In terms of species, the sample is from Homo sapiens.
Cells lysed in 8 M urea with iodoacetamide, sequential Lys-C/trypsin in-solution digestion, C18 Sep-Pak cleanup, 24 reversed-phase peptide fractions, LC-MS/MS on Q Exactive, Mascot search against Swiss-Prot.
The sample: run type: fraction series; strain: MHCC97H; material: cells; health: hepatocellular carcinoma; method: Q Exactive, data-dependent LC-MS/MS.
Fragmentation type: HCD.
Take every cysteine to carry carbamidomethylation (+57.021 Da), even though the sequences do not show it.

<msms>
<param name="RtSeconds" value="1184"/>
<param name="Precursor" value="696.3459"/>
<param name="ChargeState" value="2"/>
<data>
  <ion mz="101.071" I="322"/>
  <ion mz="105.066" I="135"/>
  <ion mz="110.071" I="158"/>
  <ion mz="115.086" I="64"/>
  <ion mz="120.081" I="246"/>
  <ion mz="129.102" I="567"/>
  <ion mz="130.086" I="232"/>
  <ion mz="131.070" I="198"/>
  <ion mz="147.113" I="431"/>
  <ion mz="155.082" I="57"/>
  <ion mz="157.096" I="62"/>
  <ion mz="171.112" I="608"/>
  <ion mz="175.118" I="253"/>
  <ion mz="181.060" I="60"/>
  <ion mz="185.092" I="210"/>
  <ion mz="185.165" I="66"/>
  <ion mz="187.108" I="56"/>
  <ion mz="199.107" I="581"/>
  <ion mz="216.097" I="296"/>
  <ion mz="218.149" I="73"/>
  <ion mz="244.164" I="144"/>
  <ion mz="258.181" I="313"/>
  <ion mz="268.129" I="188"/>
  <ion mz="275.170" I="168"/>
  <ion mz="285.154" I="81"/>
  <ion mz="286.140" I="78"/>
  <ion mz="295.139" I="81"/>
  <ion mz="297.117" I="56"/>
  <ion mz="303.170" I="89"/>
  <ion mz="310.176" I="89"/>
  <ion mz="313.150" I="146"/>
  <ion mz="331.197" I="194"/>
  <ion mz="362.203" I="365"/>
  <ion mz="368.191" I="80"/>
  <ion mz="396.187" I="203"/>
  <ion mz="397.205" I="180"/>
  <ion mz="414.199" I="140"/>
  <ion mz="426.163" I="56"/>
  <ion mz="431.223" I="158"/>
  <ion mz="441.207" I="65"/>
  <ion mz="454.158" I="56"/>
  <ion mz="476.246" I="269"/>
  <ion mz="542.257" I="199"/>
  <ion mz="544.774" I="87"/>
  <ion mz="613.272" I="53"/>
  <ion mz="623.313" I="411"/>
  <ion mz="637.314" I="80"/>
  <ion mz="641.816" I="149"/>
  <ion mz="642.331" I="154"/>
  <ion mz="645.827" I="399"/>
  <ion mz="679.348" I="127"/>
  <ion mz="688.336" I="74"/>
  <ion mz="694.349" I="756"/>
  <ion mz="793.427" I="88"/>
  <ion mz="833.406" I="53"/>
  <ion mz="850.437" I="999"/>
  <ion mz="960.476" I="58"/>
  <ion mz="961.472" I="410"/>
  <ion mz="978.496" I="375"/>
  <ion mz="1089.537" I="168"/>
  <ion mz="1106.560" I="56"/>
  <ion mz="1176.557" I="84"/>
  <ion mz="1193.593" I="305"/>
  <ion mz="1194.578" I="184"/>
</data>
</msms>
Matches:
* TPSQQGVAFNSGAK [0.99]
PTMs: none
Elemental formula: C59H94N18O21
Share of listed intensity explained: 76%
Bonds covered: 13 of 13
Measured neutral mass: 1390.677 Da
Stretches of unproven order: none
Ion assignments: [(147.11, "y1"), (218.15, "y2"), (275.17, "y3"), (362.20, "y4"), (476.25, "y5"), (623.31, "y6"), (694.35, "y7"), (793.43, "y8"), (850.44, "y9"), (978.50, "y10"), (1106.56, "y11"), (1193.59, "y12"), (645.83, "y13++"), (199.11, "b2"), (286.14, "b3"), (414.20, "b4"), (542.26, "b5"), (129.10, "y1-H2O"), (130.09, "y1-NH3"), (833.41, "y9-NH3"), (960.48, "y10-H2O"), (961.47, "y10-NH3"), (1089.54, "y11-NH3"), (544.77, "y11-H2O++"), (1176.56, "y12-NH3"), (637.31, "y13-NH3++"), (268.13, "b3-H2O"), (396.19, "b4-H2O"), (171.11, "a2"), (157.10, "internal-GV"), (185.09, "internal-PS"), (216.10, "internal-SQ"), (285.15, "internal-QGV"), (295.14, "internal-PSQ-H2O"), (313.15, "internal-PSQ"), (441.21, "internal-PSQQ"), (101.07, "imm. Q"), (120.08, "imm. F")]